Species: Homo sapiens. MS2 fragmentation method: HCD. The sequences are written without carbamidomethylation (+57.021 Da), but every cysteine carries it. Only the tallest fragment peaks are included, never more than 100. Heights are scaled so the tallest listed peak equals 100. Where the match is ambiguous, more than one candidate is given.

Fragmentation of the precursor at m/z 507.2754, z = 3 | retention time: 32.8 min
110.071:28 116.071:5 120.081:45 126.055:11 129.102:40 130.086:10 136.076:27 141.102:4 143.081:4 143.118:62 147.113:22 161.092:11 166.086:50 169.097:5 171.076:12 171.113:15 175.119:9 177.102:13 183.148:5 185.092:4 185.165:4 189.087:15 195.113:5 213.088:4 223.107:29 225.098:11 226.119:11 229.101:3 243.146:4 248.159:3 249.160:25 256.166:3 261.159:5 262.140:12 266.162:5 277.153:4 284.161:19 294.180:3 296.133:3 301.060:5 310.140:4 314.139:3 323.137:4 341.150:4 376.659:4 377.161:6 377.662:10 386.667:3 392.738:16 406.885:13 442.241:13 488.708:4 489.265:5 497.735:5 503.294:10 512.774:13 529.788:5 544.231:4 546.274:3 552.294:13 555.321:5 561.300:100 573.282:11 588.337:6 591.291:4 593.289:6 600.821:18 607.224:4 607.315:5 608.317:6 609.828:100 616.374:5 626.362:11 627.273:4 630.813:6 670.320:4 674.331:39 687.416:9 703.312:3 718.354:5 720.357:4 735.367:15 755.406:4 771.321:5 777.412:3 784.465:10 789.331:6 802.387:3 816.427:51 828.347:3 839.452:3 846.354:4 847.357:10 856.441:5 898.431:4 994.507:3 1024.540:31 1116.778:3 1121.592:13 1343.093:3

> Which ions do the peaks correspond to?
{"y1": 147.113, "y4": 442.241, "y5": 555.321, "y6": 626.362, "y7": 755.406, "y10": 1024.540, "y10^2+": 512.774, "y11": 1121.592, "y11^2+": 561.300, "y12^2+": 609.828, "y12^3+": 406.885, "b2": 189.087, "y1-18": 129.102, "y1-17": 130.086, "y2-18": 266.162, "y11-18^2+": 552.294, "y12-18^2+": 600.821, "b2-18": 171.076, "b3-18": 284.161, "a2": 161.092, "internal-SAH": 296.133, "internal-PPPATE": 593.289, "immonium H": 110.071}

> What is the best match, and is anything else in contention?
1. STIPPPATEAISAHK | 99%